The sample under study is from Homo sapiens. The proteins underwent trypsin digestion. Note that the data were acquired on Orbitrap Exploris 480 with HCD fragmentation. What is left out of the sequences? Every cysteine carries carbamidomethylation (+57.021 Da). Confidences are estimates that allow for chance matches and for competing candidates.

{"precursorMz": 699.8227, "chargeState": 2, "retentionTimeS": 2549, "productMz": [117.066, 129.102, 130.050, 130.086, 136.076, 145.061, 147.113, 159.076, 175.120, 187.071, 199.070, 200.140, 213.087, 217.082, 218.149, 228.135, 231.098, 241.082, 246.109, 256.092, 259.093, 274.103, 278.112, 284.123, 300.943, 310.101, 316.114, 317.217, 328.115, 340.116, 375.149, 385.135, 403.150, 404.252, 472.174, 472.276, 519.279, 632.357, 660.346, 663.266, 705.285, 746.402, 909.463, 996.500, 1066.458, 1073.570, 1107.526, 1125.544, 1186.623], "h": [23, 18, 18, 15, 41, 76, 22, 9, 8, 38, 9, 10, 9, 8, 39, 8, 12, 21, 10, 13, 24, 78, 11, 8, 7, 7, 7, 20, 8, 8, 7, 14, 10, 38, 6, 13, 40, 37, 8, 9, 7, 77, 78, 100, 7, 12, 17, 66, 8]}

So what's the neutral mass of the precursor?
1397.631 Da, obtained as 2 × (m/z − 1.00728).

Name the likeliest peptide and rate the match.
SGEESYNLDSVAK (0.99)

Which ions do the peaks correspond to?
ion	m/z
y9	996.500
y8	909.463
b3	274.103
y7	746.402
b2	145.061
y10	1125.544
imm. Y	136.076
y5	519.279
y2	218.149
y4	404.252
internal-GE	187.071
y6	632.357
internal-EE	259.093
a2	117.066
y1	147.113
internal-EE-H2O	241.082
y3	317.217
y1-H2O	129.102
y10-H2O	1107.526
y1-NH3	130.086
b4-H2O	385.135
b3-H2O	256.092
internal-EE-CO	231.098
internal-YN	278.112
a3	246.109
y2-H2O	200.140
b4	403.150
internal-GE-CO	159.076
internal-ES-H2O	199.070
internal-NL	228.135
internal-ES	217.082
internal-GEE	316.114
a4	375.149
b5-H2O	472.174

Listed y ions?
y1, y2, y3, y4, y5, y6, y7, y8, y9 and y10.